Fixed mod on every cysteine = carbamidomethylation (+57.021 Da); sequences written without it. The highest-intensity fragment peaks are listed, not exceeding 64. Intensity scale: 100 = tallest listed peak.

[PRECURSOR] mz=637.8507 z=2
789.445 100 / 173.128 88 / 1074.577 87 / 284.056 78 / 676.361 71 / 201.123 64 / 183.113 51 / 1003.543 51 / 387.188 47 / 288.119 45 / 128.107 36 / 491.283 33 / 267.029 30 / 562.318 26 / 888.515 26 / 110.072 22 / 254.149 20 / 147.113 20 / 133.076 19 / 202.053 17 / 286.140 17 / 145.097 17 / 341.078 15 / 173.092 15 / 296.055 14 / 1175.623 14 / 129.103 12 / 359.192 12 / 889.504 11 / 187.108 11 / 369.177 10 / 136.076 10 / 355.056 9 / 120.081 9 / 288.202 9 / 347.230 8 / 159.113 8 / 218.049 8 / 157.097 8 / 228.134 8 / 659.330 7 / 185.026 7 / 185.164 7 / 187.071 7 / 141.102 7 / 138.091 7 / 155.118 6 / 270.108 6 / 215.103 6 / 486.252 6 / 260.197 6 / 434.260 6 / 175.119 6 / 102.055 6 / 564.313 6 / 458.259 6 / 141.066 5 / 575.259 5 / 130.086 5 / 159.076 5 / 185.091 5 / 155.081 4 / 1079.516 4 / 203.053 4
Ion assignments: [(147.113, "y(1) +K"), (260.197, "y(2) +L"), (347.230, "y(3) +S"), (434.260, "y(4) +S"), (491.283, "y(5) +G"), (562.318, "y(6) +A"), (676.361, "y(7) +N"), (789.445, "y(8) +I"), (888.515, "y(9) +V"), (1003.543, "y(10) +D"), (1074.577, "y(11) +A"), (1175.623, "y(12) +T"), (201.123, "b(2) +VT"), (387.188, "b(4) +AD"), (486.252, "b(5) +V"), (129.103, "y(1)-H2O"), (130.086, "y(1)-NH3"), (659.330, "y(7)-NH3"), (183.113, "b(2)-H2O"), (254.149, "b(3)-H2O"), (369.177, "b(4)-H2O"), (173.128, "a(2)"), (359.192, "a(4)"), (458.259, "a(5)"), (145.097, "internal TA-CO"), (155.081, "internal TA-H2O"), (159.076, "internal AD-CO"), (173.092, "internal TA"), (187.071, "internal AD"), (187.108, "internal DV-CO"), (215.103, "internal DV"), (228.134, "internal IN"), (270.108, "internal TAD-H2O"), (286.140, "internal ADV"), (288.119, "internal TAD")]
Peptide: VTADVINAGSSLK, 99%
Modified residues: none
Molecular formula: C54H95N15O20
Source protein: D-3-phosphoglycerate dehydrogenase (phgdh, F1QEY8)
Protein positions: 59-71
Organism: Danio rerio
Measured neutral mass: 1273.687 Da
Residues whose order the peaks leave open: none

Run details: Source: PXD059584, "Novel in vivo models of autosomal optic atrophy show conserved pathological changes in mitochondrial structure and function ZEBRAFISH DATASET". Sample organism: Danio rerio. Sample conditions: material: larval heads. Digested with trypsin. The data come from Q Exactive. Note that fragments of known charge are reported as if singly charged.